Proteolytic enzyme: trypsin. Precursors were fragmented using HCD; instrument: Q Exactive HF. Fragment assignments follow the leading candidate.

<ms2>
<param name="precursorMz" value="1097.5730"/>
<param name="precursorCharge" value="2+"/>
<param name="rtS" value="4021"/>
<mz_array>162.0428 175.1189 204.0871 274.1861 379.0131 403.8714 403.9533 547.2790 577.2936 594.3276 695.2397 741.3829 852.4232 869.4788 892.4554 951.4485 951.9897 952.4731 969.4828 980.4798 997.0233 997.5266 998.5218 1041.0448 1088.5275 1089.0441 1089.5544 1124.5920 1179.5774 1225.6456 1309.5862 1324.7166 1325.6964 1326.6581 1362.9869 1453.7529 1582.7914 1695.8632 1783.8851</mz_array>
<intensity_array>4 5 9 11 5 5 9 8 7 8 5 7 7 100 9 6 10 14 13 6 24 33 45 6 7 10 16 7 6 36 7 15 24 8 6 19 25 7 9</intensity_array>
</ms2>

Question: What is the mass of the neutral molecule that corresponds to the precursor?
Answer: 2193.131 Da, from (m/z − 1.00728) × 2.

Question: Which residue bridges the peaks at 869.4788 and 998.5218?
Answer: Between the peaks lies a gap of 129.0430, matching glutamate (E), for which the residue mass is 129.0426.

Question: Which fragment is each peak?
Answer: y1 +R 175.1189, y2 +V 274.1861, y5 +SGE 547.2790, y8 +PPK 869.4788, y9 +E 998.5218, y11 +QV 1225.6456, y12 +V 1324.7166, y13 +E 1453.7529, y14 +E 1582.7914, y15 +I 1695.8632, y18^2+ +PLS 997.0233, b7 741.3829, b9 +EV 969.4828, b6-H2O 594.3276, b11-NH3 1179.5774, parent-NH3^2+ 1089.0441, y18^2+ M+1 997.5266, parent-NH3^2+ M+1 1089.5544

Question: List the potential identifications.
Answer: NSPLSIEEVQVEPPKSGEVR
Probability correct: 99%

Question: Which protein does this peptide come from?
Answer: Alcohol dehydrogenase 6A (class V) (Adh6a, E9Q5Z6, Mus musculus), residues 19 to 38.

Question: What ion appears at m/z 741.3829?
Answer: Ion: b7. m/z: 741.3829. Corresponds to the first 7 residues (NSPLSIE), charge 1+.

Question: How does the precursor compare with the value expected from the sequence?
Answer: The calculated m/z equals 1097.5711; accordingly, the error equals +1.7 ppm.